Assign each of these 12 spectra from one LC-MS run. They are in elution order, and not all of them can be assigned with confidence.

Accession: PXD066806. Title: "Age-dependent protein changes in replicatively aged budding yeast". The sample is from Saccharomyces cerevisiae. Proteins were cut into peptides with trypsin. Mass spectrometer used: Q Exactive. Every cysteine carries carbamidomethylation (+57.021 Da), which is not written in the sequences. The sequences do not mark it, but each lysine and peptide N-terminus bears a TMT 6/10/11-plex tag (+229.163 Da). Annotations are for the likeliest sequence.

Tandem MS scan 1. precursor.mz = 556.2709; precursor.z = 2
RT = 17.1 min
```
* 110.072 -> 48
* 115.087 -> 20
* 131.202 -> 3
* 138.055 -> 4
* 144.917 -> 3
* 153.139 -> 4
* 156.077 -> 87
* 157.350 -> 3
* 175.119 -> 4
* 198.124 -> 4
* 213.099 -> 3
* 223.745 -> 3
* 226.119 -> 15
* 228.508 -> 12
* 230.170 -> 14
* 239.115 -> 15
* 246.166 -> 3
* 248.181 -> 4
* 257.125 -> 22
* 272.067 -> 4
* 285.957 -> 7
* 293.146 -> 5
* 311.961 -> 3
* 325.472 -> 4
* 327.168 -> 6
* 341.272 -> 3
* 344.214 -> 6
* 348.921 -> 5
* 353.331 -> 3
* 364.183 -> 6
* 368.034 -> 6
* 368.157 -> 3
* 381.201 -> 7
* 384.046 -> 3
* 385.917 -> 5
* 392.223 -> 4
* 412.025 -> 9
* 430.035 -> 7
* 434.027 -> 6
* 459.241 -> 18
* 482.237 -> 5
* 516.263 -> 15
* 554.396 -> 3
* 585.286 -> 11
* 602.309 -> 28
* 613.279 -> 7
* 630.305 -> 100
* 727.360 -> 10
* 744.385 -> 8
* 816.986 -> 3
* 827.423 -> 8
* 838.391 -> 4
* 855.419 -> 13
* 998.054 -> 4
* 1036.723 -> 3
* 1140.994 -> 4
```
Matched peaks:
- y1, 156.08
- y2, 257.13
- y4, 482.24
- b1, 344.21
- b2, 459.24
- b3, 516.26
- b4, 630.31
- b5, 727.36
- b6, 855.42
- y2-H2O, 239.12
- y3-NH3, 368.16
- b4-NH3, 613.28
- b6-NH3, 838.39
- a4, 602.31
- a6, 827.42
- PQ-CO internal, 198.12
- PQ internal, 226.12
- PQT internal, 327.17
- immonium H, 110.07
- whole tag, 230.17
Peptide candidates: {"NDGNPQTH": "secure"}
PTMs: only the fixed ones
Elemental formula: C42[13C]4H71N14[15N]O17
Intensity explained: 69%
Backbone bonds with an ion: 7 of 7
Source protein: Aconitate hydratase, mitochondrial (ACO1, P19414)
Location: 477-484

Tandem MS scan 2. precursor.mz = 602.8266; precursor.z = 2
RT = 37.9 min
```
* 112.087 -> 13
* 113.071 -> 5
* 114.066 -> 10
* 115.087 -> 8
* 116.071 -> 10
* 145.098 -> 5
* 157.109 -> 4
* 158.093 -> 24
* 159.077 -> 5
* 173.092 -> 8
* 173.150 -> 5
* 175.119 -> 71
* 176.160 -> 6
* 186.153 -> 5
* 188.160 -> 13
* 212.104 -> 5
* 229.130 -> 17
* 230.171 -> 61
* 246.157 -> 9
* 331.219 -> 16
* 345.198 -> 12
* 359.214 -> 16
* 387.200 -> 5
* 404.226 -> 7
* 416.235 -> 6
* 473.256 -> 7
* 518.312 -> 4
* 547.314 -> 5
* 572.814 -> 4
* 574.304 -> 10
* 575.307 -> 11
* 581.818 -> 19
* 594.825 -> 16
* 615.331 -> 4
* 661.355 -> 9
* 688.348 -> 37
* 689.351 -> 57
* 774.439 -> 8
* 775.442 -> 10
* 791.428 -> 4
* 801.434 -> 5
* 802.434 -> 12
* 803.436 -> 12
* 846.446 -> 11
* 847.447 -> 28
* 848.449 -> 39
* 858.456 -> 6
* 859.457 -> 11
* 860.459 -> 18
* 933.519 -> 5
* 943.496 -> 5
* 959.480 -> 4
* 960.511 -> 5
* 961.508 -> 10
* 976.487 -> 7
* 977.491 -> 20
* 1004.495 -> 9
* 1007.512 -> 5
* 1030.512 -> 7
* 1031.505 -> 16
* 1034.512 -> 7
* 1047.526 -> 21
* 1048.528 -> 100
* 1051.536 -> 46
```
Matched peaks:
- y1, 175.12
- y2, 246.16
- y4, 404.23
- y9, 846.45
- b1, 359.21
- b2, 416.24
- b3, 473.26
- b4, 574.30
- b5, 688.35
- b6, 801.43
- b7, 858.46
- y1-H2O, 157.11
- y1-NH3, 158.09
- y2-NH3, 229.13
- y4-NH3, 387.20
- a1, 331.22
- immonium R-NH3, 112.09
- whole tag, 230.17
Peptide candidates: {"EGGTNIGTAR": "secure"}
PTMs: only the fixed ones
Elemental formula: C46[13C]4H86N15[15N]O18
Intensity explained: 34%
Backbone bonds with an ion: 9 of 9
Source protein: ATP-dependent 6-phosphofructokinase subunit beta (PFK2, P16862)
Location: 261-270

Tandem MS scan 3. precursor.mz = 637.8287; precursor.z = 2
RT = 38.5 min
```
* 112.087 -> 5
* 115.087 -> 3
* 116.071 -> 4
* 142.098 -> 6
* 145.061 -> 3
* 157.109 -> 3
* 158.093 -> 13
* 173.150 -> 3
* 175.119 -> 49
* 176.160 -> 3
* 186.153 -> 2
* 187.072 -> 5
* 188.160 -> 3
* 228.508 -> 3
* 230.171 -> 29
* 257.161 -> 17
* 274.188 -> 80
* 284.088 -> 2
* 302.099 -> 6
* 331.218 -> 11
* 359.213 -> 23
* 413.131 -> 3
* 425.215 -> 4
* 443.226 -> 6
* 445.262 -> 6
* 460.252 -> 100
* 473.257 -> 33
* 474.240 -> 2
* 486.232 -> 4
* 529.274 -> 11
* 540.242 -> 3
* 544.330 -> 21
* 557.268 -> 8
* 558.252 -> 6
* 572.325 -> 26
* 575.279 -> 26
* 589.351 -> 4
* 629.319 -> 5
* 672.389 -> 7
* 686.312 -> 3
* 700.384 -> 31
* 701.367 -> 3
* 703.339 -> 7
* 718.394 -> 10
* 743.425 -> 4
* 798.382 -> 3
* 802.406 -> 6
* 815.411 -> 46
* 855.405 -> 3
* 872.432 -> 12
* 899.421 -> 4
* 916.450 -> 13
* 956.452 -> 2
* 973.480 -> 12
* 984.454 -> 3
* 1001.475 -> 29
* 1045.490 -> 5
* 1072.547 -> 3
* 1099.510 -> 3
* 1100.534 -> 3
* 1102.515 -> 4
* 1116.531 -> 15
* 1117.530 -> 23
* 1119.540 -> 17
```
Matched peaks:
- y1, 175.12
- y2, 274.19
- y4, 460.25
- y5, 575.28
- y6, 703.34
- y7, 802.41
- y8, 916.45
- b1, 359.21
- b2, 473.26
- b3, 572.33
- b4, 700.38
- b5, 815.41
- b6, 872.43
- b7, 1001.48
- y1-H2O, 157.11
- y1-NH3, 158.09
- y2-NH3, 257.16
- y4-NH3, 443.23
- y5-H2O, 557.27
- y5-NH3, 558.25
- y6-NH3, 686.31
- y8-NH3, 899.42
- b5-NH3, 798.38
- b6-NH3, 855.41
- b7-NH3, 984.45
- a1, 331.22
- a2, 445.26
- a3, 544.33
- a4, 672.39
- a7, 973.48
- parent-NH3++, 629.32
- GE internal, 187.07
- N[Deamidated]GE-H2O internal, 284.09
- N[Deamidated]GE internal, 302.10
- immonium R-NH3, 112.09
- whole tag, 230.17
Peptide candidates: {"ENVQN[Deamidated]GEVR": "secure"}
PTMs: deamidation on N5
Elemental formula: C49[13C]4H88N15[15N]O20
Intensity explained: 81%
Backbone bonds with an ion: 8 of 8
Source protein: Inosine-5'-monophosphate dehydrogenase 4 (IMD4, P50094)
Location: 490-498

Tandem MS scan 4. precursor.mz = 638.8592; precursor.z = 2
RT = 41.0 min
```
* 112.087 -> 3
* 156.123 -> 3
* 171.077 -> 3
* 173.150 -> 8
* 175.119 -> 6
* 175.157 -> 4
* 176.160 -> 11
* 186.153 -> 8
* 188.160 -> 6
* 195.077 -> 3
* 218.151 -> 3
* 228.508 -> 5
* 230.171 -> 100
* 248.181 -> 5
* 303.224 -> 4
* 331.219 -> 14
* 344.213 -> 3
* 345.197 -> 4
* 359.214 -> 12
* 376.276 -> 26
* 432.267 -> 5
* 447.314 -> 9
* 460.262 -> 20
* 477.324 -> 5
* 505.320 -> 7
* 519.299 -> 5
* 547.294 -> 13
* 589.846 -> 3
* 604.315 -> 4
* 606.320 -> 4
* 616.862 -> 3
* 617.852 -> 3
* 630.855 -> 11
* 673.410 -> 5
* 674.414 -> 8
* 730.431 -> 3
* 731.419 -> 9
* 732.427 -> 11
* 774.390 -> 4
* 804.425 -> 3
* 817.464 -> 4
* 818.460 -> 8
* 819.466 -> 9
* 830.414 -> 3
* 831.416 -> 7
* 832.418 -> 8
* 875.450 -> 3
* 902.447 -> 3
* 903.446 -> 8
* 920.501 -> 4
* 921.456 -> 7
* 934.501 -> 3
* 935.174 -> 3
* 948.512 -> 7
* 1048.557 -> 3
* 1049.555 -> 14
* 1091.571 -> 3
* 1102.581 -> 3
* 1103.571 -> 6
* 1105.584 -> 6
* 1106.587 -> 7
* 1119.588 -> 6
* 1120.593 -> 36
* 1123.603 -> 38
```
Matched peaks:
- y1, 376.28
- y2, 447.31
- y4, 673.41
- y5, 730.43
- y6, 817.46
- b1, 331.22
- b2, 460.26
- b3, 547.29
- b4, 604.32
- b6, 830.41
- a1, 303.22
- a2, 432.27
- a3, 519.30
- whole tag, 230.17
Peptide candidates: {"TESGPEAK": "secure"}
PTMs: only the fixed ones
Elemental formula: C49[13C]8H95N11[15N]2O19
Intensity explained: 38%
Backbone bonds with an ion: 6 of 7
Source protein: C-4 methylsterol oxidase ERG25 (ERG25, P53045)
Location: 282-289

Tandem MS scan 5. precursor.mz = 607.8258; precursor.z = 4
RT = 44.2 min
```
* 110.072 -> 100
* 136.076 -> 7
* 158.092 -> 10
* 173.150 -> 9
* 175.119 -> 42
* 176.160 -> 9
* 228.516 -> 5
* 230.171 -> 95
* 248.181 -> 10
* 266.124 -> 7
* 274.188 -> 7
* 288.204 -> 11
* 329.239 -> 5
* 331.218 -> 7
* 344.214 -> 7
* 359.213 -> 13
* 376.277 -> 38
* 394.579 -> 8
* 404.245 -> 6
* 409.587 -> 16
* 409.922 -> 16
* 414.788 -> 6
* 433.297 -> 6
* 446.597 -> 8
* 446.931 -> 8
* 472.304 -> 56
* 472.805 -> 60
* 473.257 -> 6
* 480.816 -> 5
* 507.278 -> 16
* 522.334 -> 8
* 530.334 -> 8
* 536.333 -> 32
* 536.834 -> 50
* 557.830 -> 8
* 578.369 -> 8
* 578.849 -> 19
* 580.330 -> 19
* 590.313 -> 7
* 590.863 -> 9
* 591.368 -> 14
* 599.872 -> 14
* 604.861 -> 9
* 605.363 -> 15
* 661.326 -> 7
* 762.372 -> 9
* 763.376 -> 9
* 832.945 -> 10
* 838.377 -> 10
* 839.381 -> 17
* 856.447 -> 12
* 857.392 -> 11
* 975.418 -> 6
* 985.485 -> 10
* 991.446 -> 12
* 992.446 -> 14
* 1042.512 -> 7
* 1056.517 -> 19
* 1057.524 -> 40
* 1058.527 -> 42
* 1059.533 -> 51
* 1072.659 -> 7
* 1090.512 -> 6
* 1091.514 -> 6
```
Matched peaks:
- y1, 175.12
- y5, 661.33
- y6, 762.37
- y8, 991.45
- y9, 1090.51
- b3++, 414.79
- b4++, 472.30
- b5++, 536.33
- b6++, 604.86
- y1-NH3, 158.09
- immonium H, 110.07
- whole tag, 230.17
- b4++ 13C, 472.81
- b5++ 13C, 536.83
- b6++ 13C, 605.36
- y6 13C, 763.38
- y8 13C, 992.45
- y9 13C, 1091.51
Peptide candidates: {"KQIDQHQVNDTTQQER selected as M+2": "secure"}
PTMs: only the fixed ones
Elemental formula: C95[13C]8H170N30[15N]2O35
Intensity explained: 48%
Backbone bonds with an ion: 9 of 15
Source protein: Nuclear segregation protein BFR1 (BFR1, P38934)
Location: 39-54

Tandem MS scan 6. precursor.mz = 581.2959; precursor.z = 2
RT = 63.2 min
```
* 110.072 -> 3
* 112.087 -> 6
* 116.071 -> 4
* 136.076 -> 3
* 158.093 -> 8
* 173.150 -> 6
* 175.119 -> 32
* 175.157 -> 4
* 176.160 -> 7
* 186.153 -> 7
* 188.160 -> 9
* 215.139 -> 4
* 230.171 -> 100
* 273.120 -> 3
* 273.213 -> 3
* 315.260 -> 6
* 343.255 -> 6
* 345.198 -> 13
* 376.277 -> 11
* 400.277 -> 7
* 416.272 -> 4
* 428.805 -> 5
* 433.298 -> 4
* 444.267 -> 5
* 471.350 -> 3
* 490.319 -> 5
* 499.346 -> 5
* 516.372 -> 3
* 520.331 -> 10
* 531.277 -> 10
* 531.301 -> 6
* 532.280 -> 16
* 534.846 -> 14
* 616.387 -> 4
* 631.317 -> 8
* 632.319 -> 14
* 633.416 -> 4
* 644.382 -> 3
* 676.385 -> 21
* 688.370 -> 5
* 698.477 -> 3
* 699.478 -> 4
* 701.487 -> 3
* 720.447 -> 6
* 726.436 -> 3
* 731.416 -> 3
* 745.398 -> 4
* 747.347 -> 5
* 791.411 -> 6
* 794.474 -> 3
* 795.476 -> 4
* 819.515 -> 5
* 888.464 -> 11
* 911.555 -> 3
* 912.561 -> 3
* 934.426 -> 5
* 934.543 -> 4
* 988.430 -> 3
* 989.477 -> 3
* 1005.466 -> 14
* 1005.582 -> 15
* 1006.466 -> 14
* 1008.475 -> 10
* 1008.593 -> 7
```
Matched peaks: -
Peptide candidates: unknown

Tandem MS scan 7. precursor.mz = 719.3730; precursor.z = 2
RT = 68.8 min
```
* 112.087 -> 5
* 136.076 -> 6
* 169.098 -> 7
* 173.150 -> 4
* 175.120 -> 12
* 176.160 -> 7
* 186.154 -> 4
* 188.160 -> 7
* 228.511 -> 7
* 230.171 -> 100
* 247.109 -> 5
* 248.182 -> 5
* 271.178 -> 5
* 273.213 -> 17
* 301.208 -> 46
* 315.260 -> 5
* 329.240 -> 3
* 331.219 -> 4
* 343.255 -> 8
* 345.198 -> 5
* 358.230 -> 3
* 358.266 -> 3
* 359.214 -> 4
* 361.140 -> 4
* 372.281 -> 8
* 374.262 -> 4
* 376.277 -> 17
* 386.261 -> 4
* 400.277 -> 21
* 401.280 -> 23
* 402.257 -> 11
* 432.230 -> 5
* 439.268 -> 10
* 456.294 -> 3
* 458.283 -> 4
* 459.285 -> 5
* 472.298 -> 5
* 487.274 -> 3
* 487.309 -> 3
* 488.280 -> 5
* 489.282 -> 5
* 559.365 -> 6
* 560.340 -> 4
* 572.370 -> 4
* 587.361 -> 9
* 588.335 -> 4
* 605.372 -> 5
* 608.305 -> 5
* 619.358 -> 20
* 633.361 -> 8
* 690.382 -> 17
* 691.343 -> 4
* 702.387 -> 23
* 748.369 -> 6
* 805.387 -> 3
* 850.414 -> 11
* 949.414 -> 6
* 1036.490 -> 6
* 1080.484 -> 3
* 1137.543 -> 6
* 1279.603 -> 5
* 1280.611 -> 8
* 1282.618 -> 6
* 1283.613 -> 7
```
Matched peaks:
- y1, 376.28
- y3, 633.36
- y4, 690.38
- y5, 850.41
- y6, 1036.49
- y7, 1137.54
- b1, 301.21
- b2, 402.26
- b3, 588.34
- b4, 748.37
- b5, 805.39
- y1-H2O, 358.27
- a1, 273.21
- a2, 374.26
- a3, 560.34
- whole tag, 230.17
Peptide candidates: {"ATWCGPCK": "secure"}
PTMs: only the fixed ones
Elemental formula: C57[13C]8H102N14[15N]2O16S2
Intensity explained: 45%
Backbone bonds with an ion: 6 of 7

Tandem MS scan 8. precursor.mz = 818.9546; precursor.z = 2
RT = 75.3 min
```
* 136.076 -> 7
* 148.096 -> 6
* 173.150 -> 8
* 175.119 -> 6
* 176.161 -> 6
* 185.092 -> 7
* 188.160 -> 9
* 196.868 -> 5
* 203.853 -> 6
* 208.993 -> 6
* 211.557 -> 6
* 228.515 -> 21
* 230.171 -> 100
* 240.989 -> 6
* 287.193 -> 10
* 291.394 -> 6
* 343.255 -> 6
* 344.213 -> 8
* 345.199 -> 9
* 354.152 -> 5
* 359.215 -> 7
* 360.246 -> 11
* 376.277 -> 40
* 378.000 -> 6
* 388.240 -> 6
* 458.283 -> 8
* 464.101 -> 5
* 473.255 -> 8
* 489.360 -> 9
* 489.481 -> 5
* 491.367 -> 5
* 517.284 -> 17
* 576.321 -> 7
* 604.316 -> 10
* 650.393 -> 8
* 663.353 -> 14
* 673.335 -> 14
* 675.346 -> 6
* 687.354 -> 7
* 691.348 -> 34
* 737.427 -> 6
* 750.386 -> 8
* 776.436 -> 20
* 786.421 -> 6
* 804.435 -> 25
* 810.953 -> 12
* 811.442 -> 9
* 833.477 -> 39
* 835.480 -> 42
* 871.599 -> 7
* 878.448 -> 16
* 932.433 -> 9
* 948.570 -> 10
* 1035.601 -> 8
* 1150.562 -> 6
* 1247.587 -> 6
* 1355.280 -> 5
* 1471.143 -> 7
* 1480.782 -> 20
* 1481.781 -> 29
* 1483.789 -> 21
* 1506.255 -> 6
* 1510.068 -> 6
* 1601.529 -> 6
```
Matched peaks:
- y1, 376.28
- y2, 489.36
- y5, 833.48
- b1, 287.19
- b2, 388.24
- b3, 517.28
- b4, 604.32
- b5, 691.35
- b6, 804.44
- b5-H2O, 673.34
- b6-H2O, 786.42
- a2, 360.25
- a4, 576.32
- a5, 663.35
- a6, 776.44
- whole tag, 230.17
Peptide candidates: {"GTESSLPSCLK": "secure"}
PTMs: only the fixed ones
Elemental formula: C64[13C]8H123N15[15N]2O23S
Intensity explained: 45%
Backbone bonds with an ion: 8 of 10
Source protein: Multifunctional tryptophan biosynthesis protein (TRP3, P00937)
Location: 145-155

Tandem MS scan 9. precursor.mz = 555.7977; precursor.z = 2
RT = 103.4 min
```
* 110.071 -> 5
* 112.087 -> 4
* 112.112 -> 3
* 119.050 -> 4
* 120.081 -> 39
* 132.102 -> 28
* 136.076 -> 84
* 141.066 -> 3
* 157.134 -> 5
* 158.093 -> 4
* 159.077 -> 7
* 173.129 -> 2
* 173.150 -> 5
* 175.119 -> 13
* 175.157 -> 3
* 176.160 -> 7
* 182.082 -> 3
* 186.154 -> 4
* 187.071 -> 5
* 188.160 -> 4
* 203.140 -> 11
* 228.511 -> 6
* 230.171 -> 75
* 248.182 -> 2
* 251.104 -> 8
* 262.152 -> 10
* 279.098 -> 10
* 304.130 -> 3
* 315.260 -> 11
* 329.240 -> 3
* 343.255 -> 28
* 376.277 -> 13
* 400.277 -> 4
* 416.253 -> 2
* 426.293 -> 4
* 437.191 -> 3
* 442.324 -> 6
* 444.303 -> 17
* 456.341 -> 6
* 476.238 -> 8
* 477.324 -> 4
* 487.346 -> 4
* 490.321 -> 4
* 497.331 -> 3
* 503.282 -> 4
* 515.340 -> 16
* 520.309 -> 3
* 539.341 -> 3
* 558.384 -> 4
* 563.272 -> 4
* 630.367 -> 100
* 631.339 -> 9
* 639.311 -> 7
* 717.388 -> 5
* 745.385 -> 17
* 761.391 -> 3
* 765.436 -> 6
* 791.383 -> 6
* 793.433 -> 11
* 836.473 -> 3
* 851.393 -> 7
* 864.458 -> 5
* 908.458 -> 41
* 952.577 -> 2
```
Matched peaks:
- y1, 132.10
- y2, 203.14
- b1, 343.26
- b2, 444.30
- b3, 515.34
- b4, 630.37
- b5, 793.43
- b6, 908.46
- b2-H2O, 426.29
- b3-H2O, 497.33
- a1, 315.26
- a3, 487.35
- a5, 765.44
- AD-CO internal, 159.08
- AD internal, 187.07
- DY-CO internal, 251.10
- DY internal, 279.10
- immonium Y, 136.08
- whole tag, 230.17
Peptide candidates: {"LTADYDAL": "secure"}
PTMs: only the fixed ones
Elemental formula: C47[13C]4H80N9[15N]O17
Intensity explained: 64%
Backbone bonds with an ion: 7 of 7
Source protein: Large ribosomal subunit protein uL23 (RPL25, P04456)
Location: 126-133

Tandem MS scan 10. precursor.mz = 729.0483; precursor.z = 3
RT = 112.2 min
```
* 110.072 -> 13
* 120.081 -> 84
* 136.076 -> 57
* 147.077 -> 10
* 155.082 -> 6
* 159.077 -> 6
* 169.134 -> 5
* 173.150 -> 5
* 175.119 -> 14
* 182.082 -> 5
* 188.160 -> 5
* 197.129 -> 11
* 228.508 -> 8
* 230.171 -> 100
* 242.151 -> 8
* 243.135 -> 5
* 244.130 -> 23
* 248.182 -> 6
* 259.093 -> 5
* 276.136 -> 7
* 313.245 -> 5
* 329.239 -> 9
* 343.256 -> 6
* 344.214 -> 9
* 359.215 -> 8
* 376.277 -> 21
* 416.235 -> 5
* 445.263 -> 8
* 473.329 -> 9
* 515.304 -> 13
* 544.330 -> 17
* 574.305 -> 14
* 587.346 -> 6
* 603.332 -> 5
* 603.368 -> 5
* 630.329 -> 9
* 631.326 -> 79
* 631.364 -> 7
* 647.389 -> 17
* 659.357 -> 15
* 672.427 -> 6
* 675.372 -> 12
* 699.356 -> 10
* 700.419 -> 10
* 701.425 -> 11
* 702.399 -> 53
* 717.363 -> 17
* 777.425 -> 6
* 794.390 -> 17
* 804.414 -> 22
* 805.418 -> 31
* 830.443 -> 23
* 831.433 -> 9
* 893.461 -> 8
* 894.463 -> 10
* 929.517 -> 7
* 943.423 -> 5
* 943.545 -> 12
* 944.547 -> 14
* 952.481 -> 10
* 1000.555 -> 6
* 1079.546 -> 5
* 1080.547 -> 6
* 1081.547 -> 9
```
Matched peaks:
- y1, 147.08
- y2, 244.13
- y7, 943.55
- b1, 329.24
- b3, 544.33
- b4, 675.37
- b5, 804.41
- b7, 1079.55
- GTSK internal, 603.37
- PGTSK internal, 700.42
- immonium F, 120.08
- immonium Y, 136.08
- whole tag, 230.17
- y7 13C, 944.55
- b7 13C, 1080.55
Peptide candidates: {"VTNMEFQYPGTSKPQ": "probable"}
PTMs: only the fixed ones
Elemental formula: C92[13C]8H155N21[15N]2O29S
Intensity explained: 40%
Backbone bonds with an ion: 8 of 14
Source protein: Elongation factor 3A (YEF3, P16521)
Location: 669-683

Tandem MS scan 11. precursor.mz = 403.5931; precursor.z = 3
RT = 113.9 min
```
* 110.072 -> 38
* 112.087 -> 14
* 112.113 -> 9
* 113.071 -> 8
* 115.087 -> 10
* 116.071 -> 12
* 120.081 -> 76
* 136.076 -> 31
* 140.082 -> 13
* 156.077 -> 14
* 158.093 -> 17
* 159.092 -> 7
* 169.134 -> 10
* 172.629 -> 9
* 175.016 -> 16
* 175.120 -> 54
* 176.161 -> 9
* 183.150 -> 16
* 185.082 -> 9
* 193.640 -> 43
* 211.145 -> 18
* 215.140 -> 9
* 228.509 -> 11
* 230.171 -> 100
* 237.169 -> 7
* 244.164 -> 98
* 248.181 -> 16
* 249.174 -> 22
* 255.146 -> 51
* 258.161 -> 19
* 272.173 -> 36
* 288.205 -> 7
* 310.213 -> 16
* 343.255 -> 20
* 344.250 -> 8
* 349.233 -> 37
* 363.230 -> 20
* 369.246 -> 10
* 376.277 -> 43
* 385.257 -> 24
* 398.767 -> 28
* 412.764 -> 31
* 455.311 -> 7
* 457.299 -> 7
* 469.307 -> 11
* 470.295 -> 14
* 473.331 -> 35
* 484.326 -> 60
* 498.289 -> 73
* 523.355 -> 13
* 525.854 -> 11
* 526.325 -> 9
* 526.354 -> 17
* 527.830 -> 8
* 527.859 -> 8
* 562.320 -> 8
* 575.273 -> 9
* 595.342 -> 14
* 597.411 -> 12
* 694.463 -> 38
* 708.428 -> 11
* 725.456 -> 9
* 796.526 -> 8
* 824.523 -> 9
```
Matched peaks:
- y1, 175.12
- y2, 272.17
- y3, 385.26
- y4, 484.33
- y5, 597.41
- y6, 694.46
- b1++, 193.64
- b2++, 258.16
- b4, 725.46
- b4++, 363.23
- b5, 824.52
- b5++, 412.76
- b6++, 469.31
- y1-NH3, 158.09
- y2-NH3, 255.15
- b2-NH3, 498.29
- b3-NH3, 595.34
- b4-NH3, 708.43
- a5, 796.53
- PIV internal, 310.21
- immonium R-NH3, 112.09
- whole tag, 230.17
Peptide candidates: {"REPIVIPR": "secure"}
PTMs: only the fixed ones
Elemental formula: C52[13C]4H98N15[15N]O13
Intensity explained: 47%
Backbone bonds with an ion: 7 of 7
Source protein: Isocitrate dehydrogenase [NADP], mitochondrial (IDP1, P21954)
Location: 125-132

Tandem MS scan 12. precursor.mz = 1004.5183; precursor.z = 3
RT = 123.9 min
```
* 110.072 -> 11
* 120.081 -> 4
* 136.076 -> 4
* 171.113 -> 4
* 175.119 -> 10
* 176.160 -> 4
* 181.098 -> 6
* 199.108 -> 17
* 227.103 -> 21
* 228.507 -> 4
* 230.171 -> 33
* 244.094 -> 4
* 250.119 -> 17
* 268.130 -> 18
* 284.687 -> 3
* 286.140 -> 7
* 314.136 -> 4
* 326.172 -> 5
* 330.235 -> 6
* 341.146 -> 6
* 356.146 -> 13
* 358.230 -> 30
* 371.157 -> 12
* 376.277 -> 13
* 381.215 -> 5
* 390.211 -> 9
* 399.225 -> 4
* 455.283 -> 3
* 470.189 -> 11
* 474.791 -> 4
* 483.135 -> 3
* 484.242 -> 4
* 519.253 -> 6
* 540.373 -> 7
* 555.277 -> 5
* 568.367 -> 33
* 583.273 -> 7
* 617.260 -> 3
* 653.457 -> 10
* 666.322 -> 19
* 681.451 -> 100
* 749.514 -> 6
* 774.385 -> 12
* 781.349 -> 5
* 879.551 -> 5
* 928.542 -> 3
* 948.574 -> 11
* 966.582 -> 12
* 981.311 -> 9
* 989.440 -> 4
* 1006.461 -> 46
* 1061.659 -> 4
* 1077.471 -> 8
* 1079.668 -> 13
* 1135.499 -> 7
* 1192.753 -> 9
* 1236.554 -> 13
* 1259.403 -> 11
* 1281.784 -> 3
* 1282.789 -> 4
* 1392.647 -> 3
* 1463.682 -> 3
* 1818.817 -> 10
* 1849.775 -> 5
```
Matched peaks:
- y1, 175.12
- y3, 390.21
- y4, 519.25
- y5, 666.32
- y6, 781.35
- y8, 1006.46
- y9, 1135.50
- y10, 1236.55
- y12, 1463.68
- y15, 1818.82
- b1, 358.23
- b2, 455.28
- b3, 568.37
- b4, 681.45
- b6, 879.55
- b7, 966.58
- b8, 1079.67
- b9, 1192.75
- y8-NH3, 989.44
- b7-H2O, 948.57
- b8-H2O, 1061.66
- a1, 330.24
- a3, 540.37
- a4, 653.46
- PT-CO internal, 171.11
- PT-H2O internal, 181.10
- PT internal, 199.11
- PE internal, 227.10
- EN internal, 244.09
- PTS-H2O internal, 268.13
- PTS internal, 286.14
- PQD internal, 341.15
- PEE internal, 356.15
- IPTS internal, 399.23
- PEEN internal, 470.19
- PEENL internal, 583.27
- PQDFE internal, 617.26
- immonium F, 120.08
- whole tag, 230.17
Peptide candidates: {"QPLIPTSLIPEENLTEPQDFESQR selected as M+1": "secure"}
PTMs: only the fixed ones
Elemental formula: C130[13C]4H213N32[15N]O45
Intensity explained: 77%
Backbone bonds with an ion: 17 of 23
Source protein: Protein translocation protein SEC63 (SEC63, P14906)
Location: 462-485